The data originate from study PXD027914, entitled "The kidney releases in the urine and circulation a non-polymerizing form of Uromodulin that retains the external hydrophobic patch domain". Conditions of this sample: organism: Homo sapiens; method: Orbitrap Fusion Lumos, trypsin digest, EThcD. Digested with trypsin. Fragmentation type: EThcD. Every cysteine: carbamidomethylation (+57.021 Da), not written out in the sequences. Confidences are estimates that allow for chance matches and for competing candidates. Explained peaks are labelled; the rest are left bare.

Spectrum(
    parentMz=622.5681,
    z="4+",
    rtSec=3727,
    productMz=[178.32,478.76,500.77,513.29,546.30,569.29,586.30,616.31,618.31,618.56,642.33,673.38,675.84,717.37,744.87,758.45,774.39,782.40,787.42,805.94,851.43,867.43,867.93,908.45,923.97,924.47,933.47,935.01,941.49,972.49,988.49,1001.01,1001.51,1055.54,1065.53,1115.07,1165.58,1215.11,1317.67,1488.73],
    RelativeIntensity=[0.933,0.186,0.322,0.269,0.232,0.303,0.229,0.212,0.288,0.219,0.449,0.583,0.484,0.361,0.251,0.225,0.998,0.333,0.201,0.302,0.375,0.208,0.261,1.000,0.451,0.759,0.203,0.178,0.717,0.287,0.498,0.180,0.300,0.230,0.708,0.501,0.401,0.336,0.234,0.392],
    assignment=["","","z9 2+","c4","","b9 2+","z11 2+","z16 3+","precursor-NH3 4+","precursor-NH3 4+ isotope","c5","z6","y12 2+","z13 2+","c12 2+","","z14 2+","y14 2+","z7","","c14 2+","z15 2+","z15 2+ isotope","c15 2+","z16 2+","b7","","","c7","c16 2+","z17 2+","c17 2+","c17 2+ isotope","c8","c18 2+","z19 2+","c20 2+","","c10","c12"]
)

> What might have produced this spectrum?
1) NQRPELWNVYNGNVNKGESIR (prob. 0.99)

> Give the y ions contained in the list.
y12 and y14.